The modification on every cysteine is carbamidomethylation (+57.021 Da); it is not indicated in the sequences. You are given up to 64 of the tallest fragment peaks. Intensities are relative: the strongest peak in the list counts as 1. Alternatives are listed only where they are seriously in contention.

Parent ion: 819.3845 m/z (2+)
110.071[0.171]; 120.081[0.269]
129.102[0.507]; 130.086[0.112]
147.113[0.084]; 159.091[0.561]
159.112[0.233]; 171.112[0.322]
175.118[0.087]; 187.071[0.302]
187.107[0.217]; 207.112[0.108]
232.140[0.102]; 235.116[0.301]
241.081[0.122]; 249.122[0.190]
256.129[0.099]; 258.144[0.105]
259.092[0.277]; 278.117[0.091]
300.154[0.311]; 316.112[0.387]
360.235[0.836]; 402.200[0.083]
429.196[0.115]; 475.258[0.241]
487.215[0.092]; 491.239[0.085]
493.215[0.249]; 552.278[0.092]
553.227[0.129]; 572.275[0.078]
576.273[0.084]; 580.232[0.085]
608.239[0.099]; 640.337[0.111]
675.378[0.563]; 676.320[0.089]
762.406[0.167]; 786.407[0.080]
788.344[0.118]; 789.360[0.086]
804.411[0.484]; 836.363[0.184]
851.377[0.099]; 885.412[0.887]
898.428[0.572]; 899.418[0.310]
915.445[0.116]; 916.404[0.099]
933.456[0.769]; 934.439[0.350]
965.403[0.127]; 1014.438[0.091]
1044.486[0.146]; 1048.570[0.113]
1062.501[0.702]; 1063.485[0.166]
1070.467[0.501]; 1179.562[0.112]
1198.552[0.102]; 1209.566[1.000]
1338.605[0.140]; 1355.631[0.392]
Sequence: LGEEFEEETVDGRK
Match confidence: 0.99
PTMs: none; Elemental formula: C69H108N18O28; Calculated mass: 1636.7580 Da; Mass error: -2.2 ppm; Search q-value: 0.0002; Precursor neutral mass: 1636.754 Da; Order not fixed by the main ion series: L1-G2, T9-V10, G12-R13
Labelled peaks:
110.071[0.171] [unassigned]; 120.081[0.269] [F immonium]
129.102[0.507] [y(1)-H2O]; 130.086[0.112] [y(1)-NH3]
147.113[0.084] [y(1)]; 159.091[0.561] [unassigned]
159.112[0.233] [unassigned]; 171.112[0.322] [b(2)]
175.118[0.087] [unassigned]; 187.071[0.302] [int. GE]
187.107[0.217] [unassigned]; 207.112[0.108] [unassigned]
232.140[0.102] [unassigned]; 235.116[0.301] [unassigned]
241.081[0.122] [int. EE-H2O]; 249.122[0.190] [unassigned]
256.129[0.099] [unassigned]; 258.144[0.105] [unassigned]
259.092[0.277] [int. EE]; 278.117[0.091] [unassigned]
300.154[0.311] [b(3)]; 316.112[0.387] [int. GEE]
360.235[0.836] [y(3)]; 402.200[0.083] [unassigned]
429.196[0.115] [b(4)]; 475.258[0.241] [y(4)]
487.215[0.092] [unassigned]; 491.239[0.085] [unassigned]
493.215[0.249] [unassigned]; 552.278[0.092] [unassigned]
553.227[0.129] [unassigned]; 572.275[0.078] [unassigned]
576.273[0.084] [b(5)]; 580.232[0.085] [unassigned]
608.239[0.099] [unassigned]; 640.337[0.111] [unassigned]
675.378[0.563] [y(6)]; 676.320[0.089] [unassigned]
762.406[0.167] [unassigned]; 786.407[0.080] [y(7)-H2O]
788.344[0.118] [unassigned]; 789.360[0.086] [unassigned]
804.411[0.484] [y(7)]; 836.363[0.184] [unassigned]
851.377[0.099] [unassigned]; 885.412[0.887] [unassigned]
898.428[0.572] [unassigned]; 899.418[0.310] [unassigned]
915.445[0.116] [y(8)-H2O]; 916.404[0.099] [unassigned]
933.456[0.769] [y(8)]; 934.439[0.350] [unassigned]
965.403[0.127] [unassigned]; 1014.438[0.091] [unassigned]
1044.486[0.146] [y(9)-H2O]; 1048.570[0.113] [unassigned]
1062.501[0.702] [y(9)]; 1063.485[0.166] [unassigned]
1070.467[0.501] [unassigned]; 1179.562[0.112] [unassigned]
1198.552[0.102] [unassigned]; 1209.566[1.000] [y(10)]
1338.605[0.140] [y(11)]; 1355.631[0.392] [unassigned]

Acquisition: The sample originates from Apis mellifera. Protease: trypsin. Run on Q Exactive.